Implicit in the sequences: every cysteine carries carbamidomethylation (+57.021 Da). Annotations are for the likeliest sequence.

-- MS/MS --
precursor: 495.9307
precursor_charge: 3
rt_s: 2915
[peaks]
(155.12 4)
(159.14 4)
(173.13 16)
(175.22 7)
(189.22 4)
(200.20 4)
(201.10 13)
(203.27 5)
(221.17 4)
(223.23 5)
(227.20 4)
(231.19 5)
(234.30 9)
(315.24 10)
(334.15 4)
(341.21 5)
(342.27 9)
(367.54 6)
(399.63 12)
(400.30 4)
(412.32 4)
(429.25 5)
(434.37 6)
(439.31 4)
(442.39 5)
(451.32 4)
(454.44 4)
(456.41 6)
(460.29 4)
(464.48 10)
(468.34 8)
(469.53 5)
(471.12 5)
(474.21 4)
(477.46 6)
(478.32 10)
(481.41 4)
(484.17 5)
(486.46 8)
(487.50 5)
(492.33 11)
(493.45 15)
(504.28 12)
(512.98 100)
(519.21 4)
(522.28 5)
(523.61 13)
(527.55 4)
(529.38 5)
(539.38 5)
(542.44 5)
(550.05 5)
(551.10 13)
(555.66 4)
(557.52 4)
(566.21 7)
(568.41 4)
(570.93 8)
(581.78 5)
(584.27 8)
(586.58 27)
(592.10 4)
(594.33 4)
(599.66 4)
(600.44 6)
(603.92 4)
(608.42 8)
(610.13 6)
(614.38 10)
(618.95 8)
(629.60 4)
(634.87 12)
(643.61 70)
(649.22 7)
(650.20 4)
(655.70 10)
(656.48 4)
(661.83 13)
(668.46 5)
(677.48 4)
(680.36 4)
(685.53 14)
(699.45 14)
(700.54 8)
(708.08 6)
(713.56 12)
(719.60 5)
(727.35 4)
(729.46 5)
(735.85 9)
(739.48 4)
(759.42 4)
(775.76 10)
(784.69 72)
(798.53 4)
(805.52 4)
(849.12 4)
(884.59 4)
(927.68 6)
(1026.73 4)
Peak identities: {"173.13": "a2", "175.22": "y1", "201.10": "b2", "315.24": "b3", "342.27": "y9 3+", "399.63": "y7 2+", "464.48": "y8 2+", "512.98": "y9 2+", "586.58": "y10 2+", "614.38": "y5", "643.61": "y11 2+", "685.53": "y6", "798.53": "y7", "927.68": "y8"}
Sequences that fit:
1. AENFPELAPVRSR, probability 99%
Mods: none | Chemical formula: C65H104N20O20 | Calculated monoisotopic mass: 1484.7736 Da | Species: Pogona vitticeps | Neutral mass: 1484.770 Da

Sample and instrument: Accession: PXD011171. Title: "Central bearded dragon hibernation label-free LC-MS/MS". Sample source (organism): Pogona vitticeps. Digestion: trypsin. Instrument: Orbitrap Fusion Lumos. The fragment scans are low resolution (about ±0.5 m/z).